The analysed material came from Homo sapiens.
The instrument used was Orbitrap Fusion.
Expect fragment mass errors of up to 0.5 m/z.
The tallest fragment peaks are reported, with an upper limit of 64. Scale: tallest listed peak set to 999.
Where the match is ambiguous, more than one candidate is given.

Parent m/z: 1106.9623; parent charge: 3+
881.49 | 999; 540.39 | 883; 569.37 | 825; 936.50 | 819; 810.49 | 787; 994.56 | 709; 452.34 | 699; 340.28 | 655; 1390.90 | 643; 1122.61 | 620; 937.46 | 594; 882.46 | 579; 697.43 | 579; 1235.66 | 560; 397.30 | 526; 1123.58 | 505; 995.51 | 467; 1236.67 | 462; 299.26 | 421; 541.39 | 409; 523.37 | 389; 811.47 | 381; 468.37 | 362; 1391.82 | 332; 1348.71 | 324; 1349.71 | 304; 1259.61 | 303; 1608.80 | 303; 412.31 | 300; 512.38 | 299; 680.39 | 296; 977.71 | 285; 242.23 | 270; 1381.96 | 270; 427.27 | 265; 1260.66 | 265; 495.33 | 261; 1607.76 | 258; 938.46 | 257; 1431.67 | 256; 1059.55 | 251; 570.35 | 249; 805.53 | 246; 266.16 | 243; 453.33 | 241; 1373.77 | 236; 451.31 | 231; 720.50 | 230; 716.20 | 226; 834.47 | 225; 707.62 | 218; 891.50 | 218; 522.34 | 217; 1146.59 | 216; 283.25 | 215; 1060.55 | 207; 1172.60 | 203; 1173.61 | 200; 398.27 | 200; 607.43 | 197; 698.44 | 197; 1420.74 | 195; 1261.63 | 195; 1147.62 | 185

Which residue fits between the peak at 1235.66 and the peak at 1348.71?
They sit 113.05 apart, and that matches leucine or isoleucine (L/I) (residue mass 113.08).

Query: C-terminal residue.
K, lysine.

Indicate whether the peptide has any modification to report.
The answer is yes: a heavy SILAC label on K33.

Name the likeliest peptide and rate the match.
QGLLGAPPAMPLLNGPALSTALLQLALQTQGQK[Label:13C(6)15N(2)], 99%

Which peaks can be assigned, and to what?
881.49  y8
540.39  b6
569.37  y5
936.50  b10
810.49  y7
994.56  y9
340.28  y3
1122.61  y10
937.46  b10 isotope
882.46  y8 isotope
697.43  y6
1235.66  y11
1123.58  y10 isotope
995.51  y9 isotope
1236.67  y11 isotope
299.26  b3
541.39  b6 isotope
811.47  y7 isotope
468.37  y4
1348.71  y12
1349.71  y12 isotope
1259.61  b13
412.31  b4
512.38  a6
680.39  y6-NH3
1260.66  b13 isotope
570.35  y5 isotope
805.53  b9
266.16  y2-NH3
1373.77  b14
451.31  b5-H2O or y4-NH3
522.34  b6-H2O
1146.59  b12
283.25  y2
698.44  y6 isotope
1147.62  b12 isotope

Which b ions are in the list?
b3, b4, b6, b9, b10, b12, b13 and b14.

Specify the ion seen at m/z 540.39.
What appears at m/z 540.39 is b6, namely the first 6 residues (QGLLGA), charge 1+.

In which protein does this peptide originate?
Ribonucleoprotein PTB-binding 1 (RAVER1, Q8IY67), residues 359 to 391.

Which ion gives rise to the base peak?
Assignment for m/z 881.49: y8, i.e. the last 8 residues (ALQTQGQK), charge 1+.